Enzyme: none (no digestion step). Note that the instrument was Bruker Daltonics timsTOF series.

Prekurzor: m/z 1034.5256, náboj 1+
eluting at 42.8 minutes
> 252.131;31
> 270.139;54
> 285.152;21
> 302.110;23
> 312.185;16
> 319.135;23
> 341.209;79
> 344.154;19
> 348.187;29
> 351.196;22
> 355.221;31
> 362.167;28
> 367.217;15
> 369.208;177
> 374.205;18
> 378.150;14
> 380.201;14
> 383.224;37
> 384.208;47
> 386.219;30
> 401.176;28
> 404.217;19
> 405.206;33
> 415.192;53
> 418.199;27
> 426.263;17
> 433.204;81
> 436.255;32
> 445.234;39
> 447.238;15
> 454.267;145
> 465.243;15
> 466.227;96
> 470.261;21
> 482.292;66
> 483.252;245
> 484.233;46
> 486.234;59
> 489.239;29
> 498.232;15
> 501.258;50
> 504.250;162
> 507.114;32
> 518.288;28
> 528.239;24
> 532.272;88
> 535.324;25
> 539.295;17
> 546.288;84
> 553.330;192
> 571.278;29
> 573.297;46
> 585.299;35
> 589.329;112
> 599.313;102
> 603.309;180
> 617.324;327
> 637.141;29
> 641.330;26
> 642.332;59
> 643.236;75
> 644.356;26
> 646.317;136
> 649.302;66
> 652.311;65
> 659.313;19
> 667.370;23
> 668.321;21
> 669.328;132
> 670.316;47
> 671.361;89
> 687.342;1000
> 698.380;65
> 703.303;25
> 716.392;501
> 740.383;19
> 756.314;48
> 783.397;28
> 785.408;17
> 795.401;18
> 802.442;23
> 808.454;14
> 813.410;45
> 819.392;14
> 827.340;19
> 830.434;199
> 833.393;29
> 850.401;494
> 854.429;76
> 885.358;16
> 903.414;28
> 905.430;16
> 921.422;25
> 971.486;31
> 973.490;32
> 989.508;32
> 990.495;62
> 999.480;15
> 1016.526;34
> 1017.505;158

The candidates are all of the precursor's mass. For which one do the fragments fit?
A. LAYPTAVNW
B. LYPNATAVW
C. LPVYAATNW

A, peptide LAYPTAVNW.

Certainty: 99%
Marked peaks: 252.13 int PTA-H2O; 270.14 int PTA; 285.15 int AVN; 319.14 y2+; 344.15 int YPT-H2O; 348.19 b3+; 362.17 int YPT; 369.21 int PTAV; 418.20 y3+; 433.20 int AYPT; 445.23 b4+; 483.25 int PTAVN; 489.24 y4+; 518.29 a5+; 546.29 b5+; 589.33 a6+; 599.31 b6-H2O+; 617.32 b6+; 669.33 y6-H2O+; 670.32 y6-NH3+; 687.34 y6+; 698.38 b7-H2O+; 716.39 b7+; 802.44 a8+; 813.41 b8-NH3+; 830.43 b8+; 833.39 y7-NH3+; 850.40 y7+; 903.41 y8-H2O+; 921.42 y8+; 1016.53 p-H2O+; 1017.51 p-NH3+